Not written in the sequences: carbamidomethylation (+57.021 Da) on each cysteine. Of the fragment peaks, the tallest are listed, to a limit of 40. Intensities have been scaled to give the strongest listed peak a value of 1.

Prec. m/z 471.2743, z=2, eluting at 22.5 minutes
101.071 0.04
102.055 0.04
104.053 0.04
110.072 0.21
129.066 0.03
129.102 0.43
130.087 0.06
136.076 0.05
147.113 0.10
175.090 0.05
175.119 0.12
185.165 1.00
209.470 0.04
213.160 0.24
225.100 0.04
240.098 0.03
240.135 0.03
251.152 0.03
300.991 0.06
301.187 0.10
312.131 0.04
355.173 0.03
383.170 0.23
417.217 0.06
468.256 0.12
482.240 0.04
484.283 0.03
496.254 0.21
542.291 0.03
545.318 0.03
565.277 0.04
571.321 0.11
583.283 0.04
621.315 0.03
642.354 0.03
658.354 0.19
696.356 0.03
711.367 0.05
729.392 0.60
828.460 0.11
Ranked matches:
#1 LVASSHISK (confidence 99%)
Theoretical neutral mass: 940.5342 Da | Error: -0.1 ppm | Bonds covered: 5 of 8 | Source protein: Myosin light chain kinase, smooth muscle (MYLK, Q15746) | Species: Homo sapiens | Precursor neutral mass: 940.534 Da
Peak labels:
ion	m/z
imm(H)	110.072
y(1)-H2O	129.102
y(1)-NH3	130.087
y(1)	147.113
a(2)	185.165
b(2)	213.160
int SH	225.100
int HI	251.152
int SSH	312.131
int ASSH	383.170
y(5)	571.321
y(6)	658.354
y(7)	729.392
y(8)	828.460

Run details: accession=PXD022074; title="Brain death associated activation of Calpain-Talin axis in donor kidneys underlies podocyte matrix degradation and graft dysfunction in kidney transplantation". The sample under study is from Homo sapiens. Experimental condition: run type: fraction series; material: kidney cortex biopsy, pooled; fraction: gel slice 05. Proteolysis was carried out with trypsin. Acquired on Q Exactive HF.